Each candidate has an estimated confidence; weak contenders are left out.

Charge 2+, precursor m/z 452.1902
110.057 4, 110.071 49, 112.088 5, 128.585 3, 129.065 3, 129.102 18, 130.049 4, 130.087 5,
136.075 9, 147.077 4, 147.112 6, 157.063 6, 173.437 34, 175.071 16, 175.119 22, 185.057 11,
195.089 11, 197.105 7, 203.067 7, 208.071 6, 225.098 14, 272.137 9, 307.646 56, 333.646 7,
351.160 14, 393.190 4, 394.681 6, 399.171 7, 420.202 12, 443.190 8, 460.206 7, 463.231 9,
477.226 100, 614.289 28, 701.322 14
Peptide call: DSSHGMNR, probability 99%
Theoretical neutral mass: 902.3665 Da
Precursor mass error: -0.7 ppm
Matched intensity: 75%
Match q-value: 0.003
Source protein: Multifunctional fusion protein (msrB, D5RDT2)
Interpreted peaks: y4 477.226 | y5++ 307.646 | imm(H) 110.071 | y5 614.289 | y1 175.119 | a2 175.071 | y6++ 351.160 | y6 701.322 | internal-SH 225.098 | y3 420.202 | b2-H2O 185.057 | internal-HG 195.089 | y2-NH3 272.137 | parent-H2O++ 443.190 | y4-NH3 460.206 | internal-SH-CO 197.105 | b2 203.067 | y7++ 394.681 | imm(R-NH3) 112.088

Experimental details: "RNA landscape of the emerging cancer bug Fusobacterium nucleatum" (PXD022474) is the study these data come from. Organism(s): Fusobacterium nucleatum subsp. nucleatum ATCC 23726. The sample: strain: ATCC 23726. The sample was digested using trypsin. Recorded with HCD fragmentation (instrument: Orbitrap Fusion).